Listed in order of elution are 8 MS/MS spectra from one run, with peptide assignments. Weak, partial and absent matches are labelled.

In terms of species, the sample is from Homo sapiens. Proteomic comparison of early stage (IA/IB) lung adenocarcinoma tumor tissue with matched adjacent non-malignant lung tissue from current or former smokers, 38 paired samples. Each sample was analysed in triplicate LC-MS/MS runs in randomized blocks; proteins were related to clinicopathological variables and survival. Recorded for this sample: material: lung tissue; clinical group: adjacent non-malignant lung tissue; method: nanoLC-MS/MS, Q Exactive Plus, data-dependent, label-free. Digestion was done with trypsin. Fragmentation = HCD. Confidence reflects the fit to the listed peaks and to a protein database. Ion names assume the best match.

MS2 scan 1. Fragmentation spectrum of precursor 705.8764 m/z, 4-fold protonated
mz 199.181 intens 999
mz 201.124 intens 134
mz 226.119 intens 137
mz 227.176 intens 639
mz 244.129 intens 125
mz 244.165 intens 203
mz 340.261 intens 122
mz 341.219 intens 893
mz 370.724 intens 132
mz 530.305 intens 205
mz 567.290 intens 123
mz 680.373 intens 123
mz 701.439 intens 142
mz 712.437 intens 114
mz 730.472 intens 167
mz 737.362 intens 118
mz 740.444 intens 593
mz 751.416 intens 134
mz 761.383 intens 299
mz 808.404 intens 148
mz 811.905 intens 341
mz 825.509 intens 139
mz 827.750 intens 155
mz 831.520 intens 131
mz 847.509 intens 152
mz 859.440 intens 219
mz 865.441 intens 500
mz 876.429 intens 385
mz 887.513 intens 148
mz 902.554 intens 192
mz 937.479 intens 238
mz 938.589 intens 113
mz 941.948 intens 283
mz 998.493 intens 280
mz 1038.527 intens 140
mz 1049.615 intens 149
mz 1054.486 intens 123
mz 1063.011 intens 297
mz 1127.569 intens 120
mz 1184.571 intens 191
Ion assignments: 199.181 = a2; 227.176 = b2; 244.129 = int(DK); 244.165 = y2; 340.261 = b3; 341.219 = y3; 761.383 = y13++; 811.905 = y14++; 825.509 = b7; 827.750 = y21+++; 865.441 = y22+++; 876.429 = y15++; 938.589 = b8; 941.948 = y16++; 998.493 = y17++; 1063.011 = y18++; 1184.571 = y20++
Top hit: LLLLDKELMETLTSRDEYQTSPPK, 90%
PTMs: none; Error: +4.9 ppm; Explained intensity: 61%; Residues whose order the peaks leave open: D5-K6, L12-S21, P23-K24

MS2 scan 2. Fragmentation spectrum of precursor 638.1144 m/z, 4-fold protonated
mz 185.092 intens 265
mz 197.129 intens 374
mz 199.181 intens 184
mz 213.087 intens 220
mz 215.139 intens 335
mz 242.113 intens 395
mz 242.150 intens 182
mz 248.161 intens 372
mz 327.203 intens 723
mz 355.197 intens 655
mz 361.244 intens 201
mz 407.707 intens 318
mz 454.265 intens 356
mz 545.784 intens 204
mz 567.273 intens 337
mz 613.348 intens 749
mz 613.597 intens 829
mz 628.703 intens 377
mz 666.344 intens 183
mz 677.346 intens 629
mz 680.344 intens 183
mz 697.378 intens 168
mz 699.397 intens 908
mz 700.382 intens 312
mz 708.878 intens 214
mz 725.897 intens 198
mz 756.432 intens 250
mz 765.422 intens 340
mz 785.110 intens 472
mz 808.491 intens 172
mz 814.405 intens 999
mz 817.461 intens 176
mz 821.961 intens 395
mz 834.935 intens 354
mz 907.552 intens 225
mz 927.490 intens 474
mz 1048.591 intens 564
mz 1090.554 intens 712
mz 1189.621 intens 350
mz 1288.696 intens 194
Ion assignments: 185.092 = int(PS); 197.129 = b2; 213.087 = int(PD); 215.139 = int(IT); 242.113 = int(PSG); 242.150 = int(LQ); 248.161 = y2; 327.203 = int(QVV); 355.197 = int(PSGL); 361.244 = y3; 407.707 = y7++; 454.265 = b5; 545.784 = y9++; 567.273 = int(PSGLPD); 613.348 = y22++++; 613.597 = y22++++ isotope; 628.703 = y16+++; 666.344 = b7; 677.346 = y6; 699.397 = y18+++; 708.878 = y12++; 765.422 = y13++; 785.110 = y21+++; 814.405 = y7; 817.461 = y22+++; 821.961 = y14++; 927.490 = y8; 1048.591 = y18++; 1090.554 = y9; 1189.621 = y10; 1288.696 = y11
Top hit: VPSGLPDLKLLQVVYLHSNN[+0.9840]ITK, 75%; VPSGLPDLKLLQVVYLHSN[+0.9840]NITK, 25%

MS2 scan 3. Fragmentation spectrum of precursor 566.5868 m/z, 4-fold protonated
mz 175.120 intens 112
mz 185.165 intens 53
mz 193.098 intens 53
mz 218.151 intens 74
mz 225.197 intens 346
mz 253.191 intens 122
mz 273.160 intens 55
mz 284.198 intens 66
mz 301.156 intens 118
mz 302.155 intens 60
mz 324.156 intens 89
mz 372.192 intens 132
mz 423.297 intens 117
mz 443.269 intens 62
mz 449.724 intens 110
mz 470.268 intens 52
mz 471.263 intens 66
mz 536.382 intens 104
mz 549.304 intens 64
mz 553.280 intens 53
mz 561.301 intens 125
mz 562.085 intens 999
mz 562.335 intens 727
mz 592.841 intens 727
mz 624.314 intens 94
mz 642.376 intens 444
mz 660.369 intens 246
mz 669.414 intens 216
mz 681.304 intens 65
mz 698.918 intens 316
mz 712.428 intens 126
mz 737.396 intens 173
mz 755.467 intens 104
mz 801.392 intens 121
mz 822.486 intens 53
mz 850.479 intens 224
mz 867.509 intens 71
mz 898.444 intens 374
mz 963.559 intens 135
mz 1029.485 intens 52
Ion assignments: 175.120 = y1; 443.269 = y7++; 562.085 = precursor-H2O++++; 562.335 = precursor-NH3++++; 592.841 = y10++; 624.314 = b6-NH3; 642.376 = y11++; 669.414 = y18+++; 698.918 = y12++; 712.428 = y19+++; 737.396 = b7-NH3; 755.467 = y13++; 850.479 = b8-NH3; 867.509 = b8; 963.559 = b9-NH3
Top hit: QEGVRALILVGLERVVNLER, 90%
PTMs: none; Error: +0.4 ppm; Explained intensity: 62%; Residues whose order the peaks leave open: G3-L7, G11-E13, R14-E19

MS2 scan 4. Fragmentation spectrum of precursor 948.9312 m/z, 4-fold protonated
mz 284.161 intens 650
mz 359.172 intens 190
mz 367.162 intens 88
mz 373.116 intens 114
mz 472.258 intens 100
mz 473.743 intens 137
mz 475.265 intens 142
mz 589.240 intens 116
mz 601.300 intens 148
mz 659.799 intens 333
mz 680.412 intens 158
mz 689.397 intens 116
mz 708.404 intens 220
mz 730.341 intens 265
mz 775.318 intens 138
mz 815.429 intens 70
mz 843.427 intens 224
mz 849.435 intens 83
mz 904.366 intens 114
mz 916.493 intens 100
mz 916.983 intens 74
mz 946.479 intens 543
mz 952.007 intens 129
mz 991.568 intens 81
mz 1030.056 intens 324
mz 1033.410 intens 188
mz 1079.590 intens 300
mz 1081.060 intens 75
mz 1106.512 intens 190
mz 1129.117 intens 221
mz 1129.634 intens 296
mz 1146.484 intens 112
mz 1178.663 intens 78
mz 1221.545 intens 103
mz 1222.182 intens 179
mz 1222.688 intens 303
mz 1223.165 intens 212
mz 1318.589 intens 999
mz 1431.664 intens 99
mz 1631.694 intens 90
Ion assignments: 359.172 = int(PNF); 373.116 = b3-NH3; 472.258 = int(LPNF); 473.743 = y8++; 475.265 = y4; 589.240 = b5; 601.300 = int(PNFLE); 659.799 = y11++; 689.397 = y6; 730.341 = int(PNFLEE); 775.318 = b6; 849.435 = y7; 904.366 = b7; 946.479 = y8; 1033.410 = b8; 1106.512 = y9; 1146.484 = b9; 1221.545 = y10; 1318.589 = y11; 1431.664 = y12; 1631.694 = b13
Top hit: TQC[+57.0215]QAWEELEDQLPNFLEELPDC[+57.0215]PC[+57.0215]TLTQAR selected as M+1, 85%; something else, 15%
PTMs: carbamidomethylation on C3, carbamidomethylation on C23 and carbamidomethylation on C25; Explained intensity: 53%; Residues whose order the peaks leave open: T1-A5, E10-L13, P14-E19, T26-L27, T28-R31

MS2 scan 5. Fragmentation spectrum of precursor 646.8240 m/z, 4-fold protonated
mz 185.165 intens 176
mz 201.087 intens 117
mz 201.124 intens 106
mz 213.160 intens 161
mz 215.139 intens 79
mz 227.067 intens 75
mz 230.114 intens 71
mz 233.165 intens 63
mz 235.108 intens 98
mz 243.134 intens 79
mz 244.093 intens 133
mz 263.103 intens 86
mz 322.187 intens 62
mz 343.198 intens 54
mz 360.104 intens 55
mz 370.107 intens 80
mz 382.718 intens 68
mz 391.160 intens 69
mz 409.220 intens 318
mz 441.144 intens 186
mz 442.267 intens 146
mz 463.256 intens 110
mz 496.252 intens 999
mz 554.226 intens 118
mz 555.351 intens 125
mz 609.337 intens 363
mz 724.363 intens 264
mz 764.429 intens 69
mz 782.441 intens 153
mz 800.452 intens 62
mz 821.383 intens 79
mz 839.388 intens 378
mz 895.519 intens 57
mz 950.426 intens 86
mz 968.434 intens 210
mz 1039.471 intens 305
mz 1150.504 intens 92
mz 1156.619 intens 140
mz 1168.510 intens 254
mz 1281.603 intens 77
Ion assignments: 185.165 = a2; 201.087 = int(EA); 201.124 = int(SI); 213.160 = b2; 215.139 = int(LT); 230.114 = int(TQ); 235.108 = int(SF); 243.134 = int(IE); 244.093 = int(QD); 263.103 = int(DF); 322.187 = y2; 343.198 = int(LTQ); 360.104 = int(EDD); 391.160 = int(QDF); 409.220 = y3; 442.267 = b4; 496.252 = y4; 555.351 = b5; 609.337 = y5; 724.363 = y6; 782.441 = b8-H2O; 800.452 = b8; 821.383 = y7-H2O; 839.388 = y7; 895.519 = b9-H2O; 950.426 = y8-H2O; 968.434 = y8; 1039.471 = y9; 1150.504 = y10-H2O; 1156.619 = b11; 1168.510 = y10; 1281.603 = y11
Top hit: VLTQIGTSIQDFIEAEDDLSSFR, 99%
PTMs: none; Error: -1.4 ppm; Explained intensity: 88%; Residues whose order the peaks leave open: V1-L2, T3-Q4, G6-S8, I9-D11, F22-R23

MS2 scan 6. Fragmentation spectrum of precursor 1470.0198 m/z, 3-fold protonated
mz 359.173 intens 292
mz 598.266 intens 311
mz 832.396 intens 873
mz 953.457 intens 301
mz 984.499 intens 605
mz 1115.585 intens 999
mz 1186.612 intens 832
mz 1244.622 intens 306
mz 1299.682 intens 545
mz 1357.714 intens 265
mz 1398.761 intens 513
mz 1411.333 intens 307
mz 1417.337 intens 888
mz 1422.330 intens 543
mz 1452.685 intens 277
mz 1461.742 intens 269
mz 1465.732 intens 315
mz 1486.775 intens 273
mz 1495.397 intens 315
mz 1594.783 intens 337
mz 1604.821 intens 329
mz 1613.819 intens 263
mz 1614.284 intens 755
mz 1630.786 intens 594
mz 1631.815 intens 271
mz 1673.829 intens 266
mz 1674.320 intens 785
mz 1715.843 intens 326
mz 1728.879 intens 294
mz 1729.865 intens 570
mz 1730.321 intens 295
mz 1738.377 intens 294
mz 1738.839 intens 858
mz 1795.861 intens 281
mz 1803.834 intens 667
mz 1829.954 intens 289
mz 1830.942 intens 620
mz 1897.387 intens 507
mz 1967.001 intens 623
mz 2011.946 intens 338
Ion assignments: 359.173 = int(PFN); 598.266 = b6-NH3; 832.396 = y7; 1115.585 = y10; 1244.622 = y11; 1357.714 = y12; 1422.330 = y36+++; 1486.775 = y13; 1594.783 = y27++; 1673.829 = y29++; 1674.320 = y29++ isotope; 1728.879 = y15; 1803.834 = y31++; 1829.954 = y16; 1967.001 = y17
Top hit: AAPFNNWMESAMEDLQDMFIVHTIEEIEGLISAHDQFK selected as M+1, 65%; AAPFNNWMESAMEDLQ[+0.9840]DMFIVHTIEEIEGLISAHDQFK, 20%

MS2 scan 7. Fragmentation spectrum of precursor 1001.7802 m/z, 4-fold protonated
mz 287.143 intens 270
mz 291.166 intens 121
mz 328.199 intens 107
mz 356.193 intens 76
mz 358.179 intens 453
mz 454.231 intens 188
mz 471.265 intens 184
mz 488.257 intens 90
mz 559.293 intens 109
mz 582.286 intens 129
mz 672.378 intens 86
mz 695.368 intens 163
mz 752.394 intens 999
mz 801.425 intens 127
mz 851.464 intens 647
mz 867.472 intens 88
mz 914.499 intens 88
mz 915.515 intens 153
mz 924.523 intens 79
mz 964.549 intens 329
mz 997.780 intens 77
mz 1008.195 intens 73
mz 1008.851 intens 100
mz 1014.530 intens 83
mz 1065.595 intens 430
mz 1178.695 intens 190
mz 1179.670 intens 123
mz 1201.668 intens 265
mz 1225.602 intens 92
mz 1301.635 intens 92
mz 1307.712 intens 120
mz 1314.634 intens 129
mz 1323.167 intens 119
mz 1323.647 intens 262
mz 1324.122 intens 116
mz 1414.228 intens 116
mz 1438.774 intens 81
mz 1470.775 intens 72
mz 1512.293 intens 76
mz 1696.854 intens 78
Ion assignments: 287.143 = b2; 291.166 = y3; 358.179 = b3; 454.231 = y4; 471.265 = b4; 582.286 = y5; 695.368 = y6; 752.394 = y7; 851.464 = y8; 867.472 = b14++; 915.515 = b15-NH3++; 964.549 = y9; 1065.595 = y10; 1178.695 = y11; 1201.668 = b10; 1307.712 = y12; 1438.774 = y13; 1512.293 = b24-NH3++; 1696.854 = y15
Top hit: [+42.0106]-MIALFNKLLDWFKALFWKEEMELTLVGLQYSGK, 99%
PTMs: acetylation on the N-terminus; Error: -2.9 ppm; Explained intensity: 69%; Residues whose order the peaks leave open: M1-I2, F5-D10, W11-A14, L15-K18, S31-K33

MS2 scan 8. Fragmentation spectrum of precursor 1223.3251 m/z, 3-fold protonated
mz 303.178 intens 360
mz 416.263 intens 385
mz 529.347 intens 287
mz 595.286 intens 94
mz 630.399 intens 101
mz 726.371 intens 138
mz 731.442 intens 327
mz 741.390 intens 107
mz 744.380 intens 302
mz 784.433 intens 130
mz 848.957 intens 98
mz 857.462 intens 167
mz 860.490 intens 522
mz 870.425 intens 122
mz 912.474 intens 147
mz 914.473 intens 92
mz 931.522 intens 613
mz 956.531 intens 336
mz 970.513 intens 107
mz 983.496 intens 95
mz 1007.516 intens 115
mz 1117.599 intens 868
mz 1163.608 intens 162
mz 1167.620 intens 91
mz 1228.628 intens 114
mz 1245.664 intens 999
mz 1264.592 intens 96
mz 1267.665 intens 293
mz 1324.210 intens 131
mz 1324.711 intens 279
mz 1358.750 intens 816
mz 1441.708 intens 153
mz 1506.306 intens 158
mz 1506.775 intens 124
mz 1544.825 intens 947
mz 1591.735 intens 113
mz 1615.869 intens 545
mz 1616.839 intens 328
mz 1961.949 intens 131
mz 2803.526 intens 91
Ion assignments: 303.178 = y2; 416.263 = y3; 529.347 = y4; 630.399 = y5; 726.371 = b7-H2O; 731.442 = y6; 744.380 = b7; 857.462 = b8; 860.490 = y7; 931.522 = y8; 956.531 = b9; 1117.599 = y9; 1228.628 = y10-NH3; 1245.664 = y10; 1358.750 = y11; 1544.825 = y12; 1615.869 = y13
Top hit: LETALSELVANAELLEELLAWIQWAETTLIQR selected as M+1, 85%; something else, 15%
PTMs: none; Explained intensity: 71%; Residues whose order the peaks leave open: L1-E7, A10-L19, Q31-R32